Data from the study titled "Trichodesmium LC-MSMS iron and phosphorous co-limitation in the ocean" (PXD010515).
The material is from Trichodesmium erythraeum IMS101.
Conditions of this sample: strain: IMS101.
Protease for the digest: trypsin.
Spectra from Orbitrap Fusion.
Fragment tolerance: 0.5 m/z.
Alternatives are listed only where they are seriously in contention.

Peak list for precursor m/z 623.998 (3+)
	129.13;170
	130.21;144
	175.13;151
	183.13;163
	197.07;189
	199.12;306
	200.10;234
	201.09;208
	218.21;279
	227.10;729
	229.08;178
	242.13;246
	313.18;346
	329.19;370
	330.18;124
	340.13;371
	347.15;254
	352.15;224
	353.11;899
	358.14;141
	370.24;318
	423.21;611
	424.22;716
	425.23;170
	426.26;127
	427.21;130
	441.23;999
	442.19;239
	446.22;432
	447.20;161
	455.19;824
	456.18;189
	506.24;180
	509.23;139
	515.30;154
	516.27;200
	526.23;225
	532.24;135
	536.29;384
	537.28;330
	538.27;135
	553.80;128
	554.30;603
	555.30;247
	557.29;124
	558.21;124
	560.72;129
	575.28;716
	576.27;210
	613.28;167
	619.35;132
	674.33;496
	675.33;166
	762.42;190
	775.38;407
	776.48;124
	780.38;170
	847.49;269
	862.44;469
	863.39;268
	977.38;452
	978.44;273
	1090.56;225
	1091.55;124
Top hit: QLQAIPELDSTVEVEAK - 99%
Molecular formula: C81H136N20O30
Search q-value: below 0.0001
Protein match: Rho termination factor-like (Tery_0149, Q11A30)
Location: 50-66
Organism: Trichodesmium erythraeum
Neutral mass: 1868.972 Da
Order taken from the database: Q1-L2, P6-E7, D9-S10, A16-K17
Peak labels: y2 = 218.21; b2 = 242.13; y3 = 347.15; b3-18 = 352.15; b3 = 370.24; b4-17 = 424.22; b4-17 isotope = 425.23; b4 = 441.23; b4 isotope = 442.19; y4 = 446.22; b5-18 = 536.29; b5 = 554.30; b5 isotope = 555.30; y5-18 = 557.29; y5 = 575.28; y5 isotope = 576.27; y6 = 674.33; y6 isotope = 675.33; b7-18 or b14^2 = 762.42; y7 = 775.38; y7 isotope = 776.48; b7 = 780.38; y8 or b16^2 = 862.44; y9 = 977.38; y9 isotope = 978.44; y10 = 1090.56; y10 isotope = 1091.55